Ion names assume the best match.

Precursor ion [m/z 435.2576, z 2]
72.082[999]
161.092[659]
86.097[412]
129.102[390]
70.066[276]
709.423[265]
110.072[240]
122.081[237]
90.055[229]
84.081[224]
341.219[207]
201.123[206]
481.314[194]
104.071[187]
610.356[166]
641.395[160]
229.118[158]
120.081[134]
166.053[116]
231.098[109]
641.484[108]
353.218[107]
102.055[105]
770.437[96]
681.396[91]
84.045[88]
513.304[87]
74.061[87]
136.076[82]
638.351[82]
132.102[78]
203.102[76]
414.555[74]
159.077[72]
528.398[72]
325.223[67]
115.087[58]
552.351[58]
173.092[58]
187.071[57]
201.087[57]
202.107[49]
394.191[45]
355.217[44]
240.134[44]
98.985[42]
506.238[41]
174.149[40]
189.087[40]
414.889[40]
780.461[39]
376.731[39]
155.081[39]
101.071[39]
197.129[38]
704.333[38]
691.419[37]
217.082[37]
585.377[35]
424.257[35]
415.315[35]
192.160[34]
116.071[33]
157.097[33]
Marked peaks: 70.066 -> P immonium; 72.082 -> V immonium; 84.045 -> E-H2O immonium; 84.081 -> K-NH3 immonium; 90.055 -> y1; 102.055 -> E immonium; 129.102 -> internal-VG-CO; 157.097 -> internal-VG; 161.092 -> y2; 197.129 -> internal-PV; 201.123 -> a2; 229.118 -> b2; 325.223 -> internal-KPV; 353.218 -> internal-PVGV; 355.217 -> b7++; 424.257 -> internal-PVGVA; 513.304 -> y6; 610.356 -> b6; 641.395 -> y7; 691.419 -> b7-H2O; 709.423 -> b7; 770.437 -> y8; 780.461 -> b8
ID: VEKPVGVAA
Estimated probability: 99%
PTMs: none
Formula: C39H68N10O12
Calculated monoisotopic mass: 868.5018 Da
Share of listed intensity explained: 55%
Protein: Genetic suppressor element 1 (GSE1, Q14687)
Organism: Homo sapiens
Order not fixed by the main ion series: P4-G6

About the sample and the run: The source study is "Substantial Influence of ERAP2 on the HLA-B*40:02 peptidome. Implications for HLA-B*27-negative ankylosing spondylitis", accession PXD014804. The sample was taken from Homo sapiens. The sample: strain: HMy2.C1R transfected with HLA-B*40:02; material: B lymphoblastoid cells; extract: HLA class I-bound peptides (W6/32 immunoaffinity, acid elution). Digestion protocol: none (no protease). Mass spectrometer Q Exactive, fragmentation HCD.